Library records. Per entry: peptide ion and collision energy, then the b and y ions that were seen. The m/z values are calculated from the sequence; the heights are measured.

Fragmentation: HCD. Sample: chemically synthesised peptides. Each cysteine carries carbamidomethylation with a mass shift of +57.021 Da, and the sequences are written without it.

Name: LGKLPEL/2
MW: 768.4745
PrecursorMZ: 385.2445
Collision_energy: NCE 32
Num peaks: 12
132.102 31 y1+
171.113 4 b2+
255.176 1 b5++
261.145 5 y2+
299.208 25 b3+
358.197 100 y3+
412.292 36 b4+
471.281 12 y4+
509.345 5 b5+
599.376 3 y5+
638.387 9 b6+
656.398 16 y6+

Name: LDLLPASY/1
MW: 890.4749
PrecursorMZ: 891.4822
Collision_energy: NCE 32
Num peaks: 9
182.081 5 y1+
229.118 2 b2+
269.113 22 y2+
340.150 7 y3+
342.202 80 b3+
437.203 100 y4+
455.286 5 b4+
550.287 6 y5+
710.408 2 b7+

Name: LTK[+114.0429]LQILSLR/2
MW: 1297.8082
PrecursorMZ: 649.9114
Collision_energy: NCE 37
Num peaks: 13
175.119 19 y1+
215.139 7 b2+
288.203 5 y2+
375.235 22 y3+
457.277 12 b3+
488.319 29 y4+
542.846 4 y8++
570.361 2 b4+
601.403 36 y5+
729.462 77 y6+
842.546 100 y7+
1084.684 33 y8+
1185.731 9 y9+

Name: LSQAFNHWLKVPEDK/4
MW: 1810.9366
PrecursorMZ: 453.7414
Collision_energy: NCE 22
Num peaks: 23
147.113 3 y1+
201.123 17 b2+
244.621 6 y4++
262.140 10 y2+
294.155 3 y5++
414.745 1 y7++
442.244 4 b11+++
471.582 4 y11+++
488.235 15 y4+
495.261 22 y12+++
507.785 3 y8++
537.947 27 y13+++
549.280 7 b9++
555.951 4 b14+++
566.958 100 y14+++
576.314 4 y9++
587.304 4 y5+
633.336 5 y10++
662.862 2 b11++
706.870 10 y11++
715.398 2 y6+
742.388 33 y12++
798.389 1 b7+

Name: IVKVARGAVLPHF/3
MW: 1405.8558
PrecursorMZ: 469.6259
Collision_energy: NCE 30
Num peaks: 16
166.086 10 y1+
213.160 13 b2+
303.145 10 y2+
398.264 7 b8++
400.198 29 y3+
447.798 8 b9++
484.277 6 y9++
504.340 15 b10++
513.282 3 y4+
533.811 27 y10++
552.866 8 b11++
597.859 100 y11++
647.393 32 y12++
795.520 27 b8+
894.588 11 b9+
1007.672 3 b10+

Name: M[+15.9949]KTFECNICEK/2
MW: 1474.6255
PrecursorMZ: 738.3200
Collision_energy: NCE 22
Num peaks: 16
147.113 13 y1+
276.138 67 b2+
377.185 28 b3+
436.186 30 y3+
524.254 9 b4+
549.270 5 y4+
653.296 15 b5+
663.313 10 y5+
664.802 5 y10++
813.327 6 b6+
823.344 29 y6+
952.386 20 y7+
1040.454 23 b8+
1099.455 42 y8+
1200.502 100 y9+
1329.527 11 b10+

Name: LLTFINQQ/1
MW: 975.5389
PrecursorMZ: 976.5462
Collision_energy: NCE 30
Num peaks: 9
147.076 33 y1+
227.175 60 b2+
275.135 41 y2+
328.223 88 b3+
389.178 85 y3+
475.292 100 b4+
588.376 24 b5+
702.419 21 b6+
830.477 24 b7+

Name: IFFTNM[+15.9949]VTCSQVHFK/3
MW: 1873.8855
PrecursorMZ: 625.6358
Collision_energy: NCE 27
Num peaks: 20
147.113 6 y1+
261.160 38 b2+
294.181 13 y2+
408.228 5 b3+
431.240 14 y3+
530.309 6 y4+
553.277 2 y9++
626.794 4 y10++
658.367 4 y5+
683.816 19 y11++
734.340 27 y12++
745.399 12 y6+
770.354 3 b6+
807.874 100 y13++
881.408 35 y14++
905.430 17 y7+
1006.477 36 y8+
1105.546 9 y9+
1252.581 4 y10+
1366.624 3 y11+

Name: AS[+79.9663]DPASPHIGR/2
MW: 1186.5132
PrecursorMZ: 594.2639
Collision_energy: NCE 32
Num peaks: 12
175.119 5 y1+
232.140 14 y2+
290.172 5 y5++
333.688 8 y6++
345.224 7 y3+
417.733 100 y8++
475.246 2 y9++
482.283 6 y4+
579.336 88 y5+
666.368 46 y6+
737.405 24 y7+
834.458 45 y8+

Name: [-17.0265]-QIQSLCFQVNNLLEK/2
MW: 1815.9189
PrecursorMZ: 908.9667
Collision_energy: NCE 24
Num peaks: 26
147.113 21 y1+
225.123 6 b2+
276.155 31 y2+
353.182 48 b3+
389.239 31 y3+
440.214 50 b4+
502.324 13 y4+
553.298 46 b5+
616.366 15 y5+
632.821 7 y10++
689.363 5 y11++
713.329 20 b6+
730.409 57 y6+
732.879 6 y12++
796.909 10 y13++
829.478 41 y7+
860.397 7 b7+
957.536 44 y8+
988.456 5 b8+
1087.524 20 b9+
1104.605 62 y9+
1264.635 100 y10+
1315.610 4 b11+
1377.719 11 y11+
1428.694 15 b12+
1464.752 7 y12+

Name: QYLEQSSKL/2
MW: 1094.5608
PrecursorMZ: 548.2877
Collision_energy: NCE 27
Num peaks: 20
132.102 21 y1+
260.197 27 y2+
281.663 1 y5++
292.129 34 b2+
346.185 5 y6++
347.229 23 y3+
402.727 26 y7++
405.213 14 b3+
434.261 71 y4+
482.740 24 b8++
484.258 3 y8++
534.256 11 b4+
562.320 75 y5+
662.314 3 b5+
691.362 100 y6+
749.346 3 b6+
804.446 99 y7+
836.378 5 b7+
964.473 2 b8+
967.509 15 y8+

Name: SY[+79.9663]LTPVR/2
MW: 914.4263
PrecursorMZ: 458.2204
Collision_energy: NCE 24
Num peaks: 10
175.119 12 y1+
274.187 2 y2+
331.069 100 b2+
371.240 99 y3+
444.153 38 b3+
472.288 55 y4+
545.201 29 b4+
585.372 89 y5+
741.322 1 b6+
828.402 12 y6+

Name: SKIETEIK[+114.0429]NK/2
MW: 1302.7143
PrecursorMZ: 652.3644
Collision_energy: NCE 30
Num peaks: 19
147.113 6 y1+
216.134 89 b2+
261.156 16 y2+
329.218 39 b3+
458.261 17 b4+
503.294 23 y3+
544.801 5 y8++
559.309 5 b5+
579.312 2 b9++
608.848 15 y9++
616.378 17 y4+
688.351 9 b6+
745.420 18 y5+
801.435 8 b7+
846.468 56 y6+
975.511 94 y7+
1043.573 11 b8+
1088.595 100 y8+
1157.616 4 b9+

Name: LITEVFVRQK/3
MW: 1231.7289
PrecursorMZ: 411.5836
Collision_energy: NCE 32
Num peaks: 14
147.113 5 y1+
227.175 13 b2+
275.171 2 y2+
339.208 12 y5++
388.742 24 y6++
431.272 18 y3+
453.264 9 y7++
503.788 33 y8++
530.341 38 y4+
560.330 5 y9++
677.409 100 y5+
776.478 84 y6+
905.520 21 y7+
1006.568 9 y8+